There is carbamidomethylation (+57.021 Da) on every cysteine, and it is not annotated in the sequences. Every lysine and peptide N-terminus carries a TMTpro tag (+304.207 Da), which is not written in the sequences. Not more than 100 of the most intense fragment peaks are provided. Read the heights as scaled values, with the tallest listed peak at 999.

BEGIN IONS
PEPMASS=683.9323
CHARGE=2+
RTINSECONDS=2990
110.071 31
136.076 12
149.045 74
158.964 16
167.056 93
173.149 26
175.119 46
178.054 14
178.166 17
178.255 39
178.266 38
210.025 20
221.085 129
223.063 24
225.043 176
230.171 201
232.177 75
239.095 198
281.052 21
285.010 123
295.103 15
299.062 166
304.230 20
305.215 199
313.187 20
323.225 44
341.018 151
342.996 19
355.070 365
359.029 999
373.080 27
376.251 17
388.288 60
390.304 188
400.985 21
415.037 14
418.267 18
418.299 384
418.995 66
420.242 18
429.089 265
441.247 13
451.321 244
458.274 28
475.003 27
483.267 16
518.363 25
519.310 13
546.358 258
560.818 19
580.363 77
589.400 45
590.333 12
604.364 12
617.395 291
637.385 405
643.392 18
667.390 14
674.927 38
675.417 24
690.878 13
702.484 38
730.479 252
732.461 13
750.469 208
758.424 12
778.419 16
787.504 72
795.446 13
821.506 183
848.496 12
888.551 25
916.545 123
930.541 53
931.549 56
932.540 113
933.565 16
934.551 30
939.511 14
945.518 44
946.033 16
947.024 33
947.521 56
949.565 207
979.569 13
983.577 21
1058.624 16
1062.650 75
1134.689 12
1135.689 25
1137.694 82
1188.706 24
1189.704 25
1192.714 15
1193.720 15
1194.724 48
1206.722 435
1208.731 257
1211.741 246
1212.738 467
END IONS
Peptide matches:
  IQALGEK (0.99)
Molecular formula: C49[13C]14H109N11[15N]4O17
Calculated mass: 1365.8477 Da
Mass error: +1.7 ppm
Share of listed intensity explained: 37%
Bonds covered: 6 of 6
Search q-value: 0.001
From protein: Fibronectin type III and SPRY domain-containing protein 2 (Fsd2, Q8BZ52)
Taxon: Mus musculus
Observed mass: 1365.850 Da
Matched peaks: {"intact tag": 305.215, "int QAL": 313.187, "a1": 390.304, "b1": 418.299, "y1": 451.321, "a2": 518.363, "b2": 546.358, "y2": 580.363, "a3": 589.400, "b3": 617.395, "y3": 637.385, "precursor-H2O²⁺": 674.927, "precursor-NH3²⁺": 675.417, "a4": 702.484, "b4": 730.479, "y4-H2O": 732.461, "y4": 750.469, "b5": 787.504, "y5": 821.506, "a6": 888.551, "b6": 916.545, "y6-H2O": 931.549, "y6-NH3": 932.540, "y6": 949.565}

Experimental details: The sample analysed here came from Mus musculus. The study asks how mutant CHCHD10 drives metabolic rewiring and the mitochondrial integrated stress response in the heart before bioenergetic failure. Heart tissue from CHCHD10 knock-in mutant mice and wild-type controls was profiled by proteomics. The sample: material: heart. Cleavage enzyme: trypsin. Measured on Orbitrap Fusion Lumos (HCD).